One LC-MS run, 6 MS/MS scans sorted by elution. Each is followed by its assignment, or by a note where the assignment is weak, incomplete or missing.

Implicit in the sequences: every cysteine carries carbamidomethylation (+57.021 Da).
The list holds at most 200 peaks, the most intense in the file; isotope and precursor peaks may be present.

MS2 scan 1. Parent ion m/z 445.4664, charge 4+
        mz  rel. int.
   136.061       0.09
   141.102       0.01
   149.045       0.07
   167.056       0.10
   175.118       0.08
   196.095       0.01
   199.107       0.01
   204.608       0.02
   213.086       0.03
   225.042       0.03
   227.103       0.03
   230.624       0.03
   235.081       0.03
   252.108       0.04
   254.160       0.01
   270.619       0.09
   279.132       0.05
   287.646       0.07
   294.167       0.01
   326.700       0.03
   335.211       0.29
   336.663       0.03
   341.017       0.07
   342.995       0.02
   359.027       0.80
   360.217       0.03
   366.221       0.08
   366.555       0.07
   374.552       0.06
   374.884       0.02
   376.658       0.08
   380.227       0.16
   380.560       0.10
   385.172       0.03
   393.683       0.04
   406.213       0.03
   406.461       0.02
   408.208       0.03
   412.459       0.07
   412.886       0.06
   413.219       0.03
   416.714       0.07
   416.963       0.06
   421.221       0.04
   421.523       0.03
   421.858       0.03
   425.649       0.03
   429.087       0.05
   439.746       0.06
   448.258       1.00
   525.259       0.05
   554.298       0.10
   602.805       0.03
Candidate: NHRPS[Phospho]PDPEQRPLR (highly likely)
Termini: one end was not made by the enzyme
Identified fragments: y_1 (175.118), y_5^2+ (335.211), y_7^2+ (448.258), y_9^2+ (554.298), b_2 (252.108), b_3 (408.208), b_3^2+ (204.608), y_5-17^2+ (326.700), y_7-17^2+ (439.746), b_2-17 (235.081), b_3-17^2+ (196.095), b_5-98^2+ (287.646), b_7-98^2+ (393.683), int PE-28 (199.107), int PD (213.086), int PE (227.103), int RP (254.160), int HR (294.167)

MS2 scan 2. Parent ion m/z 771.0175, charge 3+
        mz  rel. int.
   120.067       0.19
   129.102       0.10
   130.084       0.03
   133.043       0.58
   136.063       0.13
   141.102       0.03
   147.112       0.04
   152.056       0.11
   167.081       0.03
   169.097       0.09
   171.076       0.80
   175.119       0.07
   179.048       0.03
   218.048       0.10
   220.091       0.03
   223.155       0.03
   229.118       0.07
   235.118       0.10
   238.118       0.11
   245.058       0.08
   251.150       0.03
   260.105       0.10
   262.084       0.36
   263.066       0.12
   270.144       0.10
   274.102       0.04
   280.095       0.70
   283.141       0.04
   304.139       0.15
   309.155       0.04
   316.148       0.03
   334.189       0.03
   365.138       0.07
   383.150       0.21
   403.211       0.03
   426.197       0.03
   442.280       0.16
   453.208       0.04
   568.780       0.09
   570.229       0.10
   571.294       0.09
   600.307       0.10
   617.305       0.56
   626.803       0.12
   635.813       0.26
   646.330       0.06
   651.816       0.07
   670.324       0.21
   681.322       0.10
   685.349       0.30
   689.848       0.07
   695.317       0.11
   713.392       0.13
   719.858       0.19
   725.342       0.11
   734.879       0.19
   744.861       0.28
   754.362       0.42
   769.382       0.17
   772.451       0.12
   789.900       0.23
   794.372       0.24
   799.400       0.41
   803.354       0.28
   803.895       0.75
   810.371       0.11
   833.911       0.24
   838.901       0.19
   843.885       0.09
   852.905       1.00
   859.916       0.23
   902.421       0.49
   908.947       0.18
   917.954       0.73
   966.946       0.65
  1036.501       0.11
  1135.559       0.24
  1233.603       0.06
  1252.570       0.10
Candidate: APS[Phospho]PHVVQENLHSEVVEVCT (almost certain)
Termini: one end was not made by the enzyme
Identified fragments: y_1 (120.067), y_2 (280.095), b_2 (169.097), b_11 (1252.570), b_12^2+ (695.317), b_14^2+ (803.354), b_16^2+ (902.421), b_17^2+ (966.946), y_2-18 (262.084), b_3-98 (238.118), b_6-98 (571.294), b_12-98^2+ (646.330), b_13-98^2+ (689.848), b_14-98^2+ (754.362), b_15-98^2+ (803.895), b_15-18^2+ (843.885), b_17-98^2+ (917.954), a_2 (141.102), int LH-28 (223.155), int EV (229.118), int PH (235.118), int LH (251.150), int VC (260.105), int SEV (316.148), int PHV (334.189), int HSEV (453.208), imm(C(cam)) (133.043)

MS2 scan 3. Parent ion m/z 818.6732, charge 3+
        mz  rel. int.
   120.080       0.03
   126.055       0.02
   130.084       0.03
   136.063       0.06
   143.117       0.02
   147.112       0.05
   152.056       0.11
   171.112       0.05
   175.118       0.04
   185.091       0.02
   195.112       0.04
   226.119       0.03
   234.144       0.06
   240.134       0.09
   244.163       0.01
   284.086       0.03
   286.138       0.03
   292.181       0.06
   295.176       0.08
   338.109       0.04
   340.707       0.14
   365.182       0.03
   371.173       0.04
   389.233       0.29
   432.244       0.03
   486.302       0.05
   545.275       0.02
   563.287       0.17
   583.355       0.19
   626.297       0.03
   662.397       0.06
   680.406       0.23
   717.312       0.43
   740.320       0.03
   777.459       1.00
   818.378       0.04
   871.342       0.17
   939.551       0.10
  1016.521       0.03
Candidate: IGS[Phospho]MS[Phospho]SVTSNKET[Phospho]DPPPPLTR (less likely); or IGS[Phospho]MSS[Phospho]VTSNKET[Phospho]DPPPPLTR (less likely); or IGS[Phospho]MS[Phospho]S[Phospho]VTSNKETDPPPPLTR (less likely); or IGS[Phospho]MSS[Phospho]VTS[Phospho]NKETDPPPPLTR (less likely)
Identified fragments for the leading candidate: y_1 (175.118), y_4 (486.302), y_5 (583.355), y_5^2+ (292.181), y_6 (680.406), y_6^2+ (340.707), y_7 (777.459), y_7^2+ (389.233), b_2 (171.112), b_3 (338.109), y_6-18 (662.397), b_3-98 (240.134), b_4-98 (371.173), a_2 (143.117), int PP (195.112)

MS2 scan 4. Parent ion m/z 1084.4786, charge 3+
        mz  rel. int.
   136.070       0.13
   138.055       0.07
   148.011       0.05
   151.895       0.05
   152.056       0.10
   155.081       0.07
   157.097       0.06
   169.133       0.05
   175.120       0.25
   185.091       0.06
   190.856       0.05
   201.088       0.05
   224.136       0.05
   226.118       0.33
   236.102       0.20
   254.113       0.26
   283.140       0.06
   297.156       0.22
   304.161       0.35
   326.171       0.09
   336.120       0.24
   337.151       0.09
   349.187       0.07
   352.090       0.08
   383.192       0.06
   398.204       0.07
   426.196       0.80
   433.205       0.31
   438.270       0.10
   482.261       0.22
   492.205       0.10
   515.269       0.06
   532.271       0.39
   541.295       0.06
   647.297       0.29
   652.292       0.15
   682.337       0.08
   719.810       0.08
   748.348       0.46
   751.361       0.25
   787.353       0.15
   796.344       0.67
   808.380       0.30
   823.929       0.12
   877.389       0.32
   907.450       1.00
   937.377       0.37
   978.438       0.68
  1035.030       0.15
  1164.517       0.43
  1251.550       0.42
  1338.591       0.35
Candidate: PGAAEPEVGVPSSLSPSS[Phospho]PSSSWTETDVEER (more likely than not); or PGAAEPEVGVPSSLSPS[Phospho]SPSSSWTETDVEER (less likely); or PGAAEPEVGVPSSLSPSSPS[Phospho]SSWTETDVEER (less likely)
Identified fragments for the leading candidate: y_1 (175.120), y_2 (304.161), y_3 (433.205), y_4 (532.271), y_5 (647.297), y_6 (748.348), y_7 (877.389), y_8 (978.438), y_9 (1164.517), y_10 (1251.550), y_11 (1338.591), y_16^2+ (937.377), b_2 (155.081), b_3 (226.118), b_4 (297.156), b_5 (426.196), b_7 (652.292), b_8 (751.361), b_9 (808.380), b_10 (907.450), y_14-98^2+ (796.344), a_5 (398.204), int VG (157.097), int PS (185.091), int AE (201.088), int PEV (326.171), int PSS[Phospho] (352.090), int PEVG (383.192), int PEVGV (482.261)

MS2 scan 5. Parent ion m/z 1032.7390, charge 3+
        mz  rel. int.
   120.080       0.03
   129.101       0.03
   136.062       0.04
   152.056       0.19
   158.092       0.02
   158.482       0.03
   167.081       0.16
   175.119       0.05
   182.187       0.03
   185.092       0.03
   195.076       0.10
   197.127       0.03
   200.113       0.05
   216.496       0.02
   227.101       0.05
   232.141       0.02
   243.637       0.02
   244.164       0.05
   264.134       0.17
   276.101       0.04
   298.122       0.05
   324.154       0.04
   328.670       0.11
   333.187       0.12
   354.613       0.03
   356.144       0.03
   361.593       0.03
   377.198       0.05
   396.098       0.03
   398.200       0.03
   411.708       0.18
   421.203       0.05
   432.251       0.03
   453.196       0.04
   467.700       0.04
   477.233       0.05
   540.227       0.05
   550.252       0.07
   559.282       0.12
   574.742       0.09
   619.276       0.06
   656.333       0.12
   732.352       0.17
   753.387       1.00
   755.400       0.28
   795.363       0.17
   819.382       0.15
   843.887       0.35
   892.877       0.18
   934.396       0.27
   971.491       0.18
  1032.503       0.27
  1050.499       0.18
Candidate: LS[Phospho]PPPEESPMS[Phospho]PPPEESPMS[Phospho]PPPEASR (about even); or LSPPPEES[Phospho]PMS[Phospho]PPPEESPMS[Phospho]PPPEASR (less likely); or LS[Phospho]PPPEES[Phospho]PMSPPPEESPMS[Phospho]PPPEASR (less likely)
Identified fragments for the leading candidate: y_1 (175.119), y_3 (333.187), y_5 (559.282), y_6 (656.333), y_6^2+ (328.670), y_7 (753.387), y_7^2+ (377.198), y_10^2+ (574.742), y_16^2+ (892.877), y_1-17 (158.092), y_8-98^2+ (411.708), y_9-98^2+ (477.233), y_10-98 (1050.499), y_15-98^2+ (795.363), y_16-98^2+ (843.887), b_7-98 (732.352), b_8-98 (819.382), int SP-18 (167.081), int SP (185.092), int PE (227.101), int PPE (324.154), int PEE (356.144), int PMS[Phospho] (396.098), int PPEE (453.196), int PPEES (540.227), int PPPEE (550.252)

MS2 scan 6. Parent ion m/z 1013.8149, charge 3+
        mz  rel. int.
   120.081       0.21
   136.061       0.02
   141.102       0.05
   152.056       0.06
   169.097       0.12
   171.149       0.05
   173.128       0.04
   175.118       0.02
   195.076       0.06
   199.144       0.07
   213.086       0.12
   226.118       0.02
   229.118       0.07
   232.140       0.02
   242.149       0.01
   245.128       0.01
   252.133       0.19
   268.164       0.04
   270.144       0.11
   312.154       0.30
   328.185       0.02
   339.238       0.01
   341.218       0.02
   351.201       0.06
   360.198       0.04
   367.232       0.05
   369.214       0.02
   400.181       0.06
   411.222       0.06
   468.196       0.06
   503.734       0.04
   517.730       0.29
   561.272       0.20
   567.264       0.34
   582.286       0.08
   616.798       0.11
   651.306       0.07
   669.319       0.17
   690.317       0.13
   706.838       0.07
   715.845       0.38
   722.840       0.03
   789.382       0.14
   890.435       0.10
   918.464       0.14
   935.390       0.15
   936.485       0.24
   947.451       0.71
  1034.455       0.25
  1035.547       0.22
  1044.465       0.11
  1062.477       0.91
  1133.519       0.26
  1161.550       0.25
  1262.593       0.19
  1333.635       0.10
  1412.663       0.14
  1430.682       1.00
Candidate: SPSQS[Phospho]SLPAVVVETFPATVN[Deamidated]GTVEGGSGAGR (highly likely)
Identified fragments: y_1 (175.118), y_2 (232.140), y_4 (360.198), y_7 (561.272), y_8 (690.317), y_9 (789.382), y_10 (890.435), y_11 (947.451), y_12 (1062.477), y_13 (1161.550), y_14 (1262.593), y_15 (1333.635), y_16 (1430.682), y_16^2+ (715.845), b_4 (400.181), b_9 (935.390), b_10 (1034.455), b_11 (1133.519), y_12-18 (1044.465), y_16-18 (1412.663), y_16-18^2+ (706.838), b_7-98 (669.319), b_11-98 (1035.547), int PA-28 (141.102), int PA (169.097), int VV-28 (171.149), int VV (199.144), int VE (229.118), int FP (245.128), int PAT-18 (252.133), int PAV (268.164), int PAT (270.144), int VVE (328.185), int PAVV (367.232), int SLPA (369.214), imm(F) (120.081)

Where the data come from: Material from Homo sapiens was analysed. Sample details: material: cancer cell line. Proteins were subjected to digestion with trypsin. Acquisition was done on Q Exactive Plus.